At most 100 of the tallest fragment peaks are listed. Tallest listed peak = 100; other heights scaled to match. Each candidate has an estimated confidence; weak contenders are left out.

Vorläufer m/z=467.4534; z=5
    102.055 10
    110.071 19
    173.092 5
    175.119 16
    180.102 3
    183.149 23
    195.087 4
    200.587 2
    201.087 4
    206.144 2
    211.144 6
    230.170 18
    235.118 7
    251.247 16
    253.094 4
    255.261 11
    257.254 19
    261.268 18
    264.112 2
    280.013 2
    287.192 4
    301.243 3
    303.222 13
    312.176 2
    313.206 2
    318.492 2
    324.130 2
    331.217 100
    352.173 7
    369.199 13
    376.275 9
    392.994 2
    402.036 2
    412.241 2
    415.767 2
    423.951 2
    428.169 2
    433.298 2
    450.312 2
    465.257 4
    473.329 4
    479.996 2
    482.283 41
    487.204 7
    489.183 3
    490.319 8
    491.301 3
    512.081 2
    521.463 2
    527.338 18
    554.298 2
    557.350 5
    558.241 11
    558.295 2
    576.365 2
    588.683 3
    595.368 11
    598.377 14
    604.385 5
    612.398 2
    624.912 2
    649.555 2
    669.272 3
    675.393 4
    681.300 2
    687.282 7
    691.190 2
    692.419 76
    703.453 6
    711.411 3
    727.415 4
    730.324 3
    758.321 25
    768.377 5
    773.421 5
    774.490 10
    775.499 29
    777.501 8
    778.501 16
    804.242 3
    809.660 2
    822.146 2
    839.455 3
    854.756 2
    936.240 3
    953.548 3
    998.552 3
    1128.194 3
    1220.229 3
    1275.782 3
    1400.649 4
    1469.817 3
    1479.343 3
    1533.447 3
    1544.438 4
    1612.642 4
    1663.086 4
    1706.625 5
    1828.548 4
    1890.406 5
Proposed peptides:
* (+229.16)-TPVAEPHHDAPLM(+15.99)PIIGHR 85%
* (+229.16)-TPVAEPHHDAP(+15.99)LMPIIGHR 5%
* (+229.16)-TPVAEP(+15.99)HHDAPLMPIIGHR 5%
Formula: C101[13C]4H166N29[15N]O28S
Monoisotopic mass: 2332.2313 Da
Precursor mass error: -0.3 ppm
Neutral mass: 2332.231 Da
Peptide ends: one end was not made by the enzyme
Peak assignments (top candidate): 331.217 -> b1 | 692.419 -> y6 | 482.283 -> y4 | 183.149 -> int PL-CO | 110.071 -> immonium H | 230.170 -> whole tag | 527.338 -> b3 | 175.119 -> y1 | 598.377 -> b4 | 303.222 -> a1 | 369.199 -> y3 | 595.368 -> y5 | 558.241 -> int PHHDA | 102.055 -> immonium E | 235.118 -> int PH | 487.204 -> int PHHD | 352.173 -> y3-NH3 | 211.144 -> int PL | 173.092 -> int AE-CO | 675.393 -> y6-NH3 | 253.094 -> int HD | 465.257 -> y4-NH3 | 727.415 -> b5 | 195.087 -> int GH | 201.087 -> int AE | 839.455 -> y7 | 324.130 -> int HDA | 312.176 -> y2

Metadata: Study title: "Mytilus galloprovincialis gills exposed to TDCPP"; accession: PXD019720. Sample from Mytilus galloprovincialis. Sample details: run type: fraction series; material: gills; mixed conditions: control, solvent control (acetone) and TDCPP 10 µg/L at 7 and 28 days; extract: high pH reversed-phase peptide fraction; fraction: fraction 5. The proteins were cleaved with trypsin. Instrument for these spectra: LTQ Orbitrap Elite.